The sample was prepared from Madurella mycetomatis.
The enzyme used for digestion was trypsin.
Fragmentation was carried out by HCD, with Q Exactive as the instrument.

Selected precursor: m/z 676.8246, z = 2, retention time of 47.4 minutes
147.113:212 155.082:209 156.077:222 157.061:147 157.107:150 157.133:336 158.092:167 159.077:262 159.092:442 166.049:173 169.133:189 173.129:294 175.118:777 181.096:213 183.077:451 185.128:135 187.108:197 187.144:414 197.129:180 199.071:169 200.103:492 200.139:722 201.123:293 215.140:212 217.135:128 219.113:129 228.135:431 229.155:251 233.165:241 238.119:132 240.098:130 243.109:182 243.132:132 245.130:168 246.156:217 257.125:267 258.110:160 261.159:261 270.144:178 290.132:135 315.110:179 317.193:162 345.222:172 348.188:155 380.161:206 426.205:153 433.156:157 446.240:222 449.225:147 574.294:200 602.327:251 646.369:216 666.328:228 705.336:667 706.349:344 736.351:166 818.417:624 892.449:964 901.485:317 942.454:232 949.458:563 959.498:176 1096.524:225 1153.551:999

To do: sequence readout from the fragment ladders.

The neutral mass calculated from the precursor m/z 676.8246 and charge 2+ is 1351.635 Da.

y series read C-terminus first; origin at water plus a proton (19.018):
y1 175.118: +156.100 = R
y2 246.156: +71.038 = A
y3 317.193: +71.037 = A
y4 446.240: +129.047 = E
y5 574.294: +128.054 = Q
y6 705.336: +131.042 = M
y7 818.417: +113.081 = L/I
y8 949.458: +131.041 = M
y9 1096.524: +147.066 = F
y10 1153.551: +57.027 = G
Subtracting the last y ion from MH+: 199.09 = a gap that fits A + Q (order open)

b fragments, read from the N-terminus, starting with one proton (1.007):
b2 200.103: +199.096 = a gap that fits A + Q (order open)
b3 257.125: +57.022 = G

What the steps support is [199.096]GFMLMQEAAR; they leave the rest open. Any L could be I.

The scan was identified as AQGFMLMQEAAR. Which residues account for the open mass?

199.096 Da is AQ, whose residues add up to 199.096.
The peptide's calculated mass is 1351.638 Da.

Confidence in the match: 99%
Fragment annotation: [(1153.551, "y10"), (175.118, "y1"), (705.336, "y6"), (818.417, "y7"), (949.458, "y8"), (200.103, "b2"), (183.077, "b2-NH3"), (257.125, "b3"), (1096.524, "y9"), (446.240, "y4"), (246.156, "y2"), (574.294, "y5"), (158.092, "y1-NH3"), (317.193, "y3"), (157.107, "y1-H2O"), (240.098, "b3-NH3")]